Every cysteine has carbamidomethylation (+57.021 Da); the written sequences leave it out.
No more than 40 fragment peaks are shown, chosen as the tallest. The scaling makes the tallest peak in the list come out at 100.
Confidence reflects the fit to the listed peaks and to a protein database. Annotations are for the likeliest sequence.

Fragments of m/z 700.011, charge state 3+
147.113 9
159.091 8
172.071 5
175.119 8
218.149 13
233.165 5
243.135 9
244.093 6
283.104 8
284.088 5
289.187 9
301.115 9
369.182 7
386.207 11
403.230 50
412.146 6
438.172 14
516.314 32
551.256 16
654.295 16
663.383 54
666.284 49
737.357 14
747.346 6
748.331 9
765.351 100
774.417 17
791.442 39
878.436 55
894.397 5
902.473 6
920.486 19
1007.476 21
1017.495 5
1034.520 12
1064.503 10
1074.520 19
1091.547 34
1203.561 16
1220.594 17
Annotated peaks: no ion series assigned
Assignment: unidentified
Measured neutral mass: 2097.011 Da

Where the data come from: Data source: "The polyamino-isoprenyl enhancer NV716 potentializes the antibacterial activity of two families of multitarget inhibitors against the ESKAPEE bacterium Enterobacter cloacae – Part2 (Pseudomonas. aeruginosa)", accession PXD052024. Taxonomy: Pseudomonas aeruginosa BWHPSA046. Sample details: strain: PAO1; material: total cell lysate; extract: streptavidin enrichment of desthiobiotin-clicked proteins. Cleavage enzyme: trypsin. The instrument was Q Exactive Plus. Note that fragments of known charge are reported as if singly charged.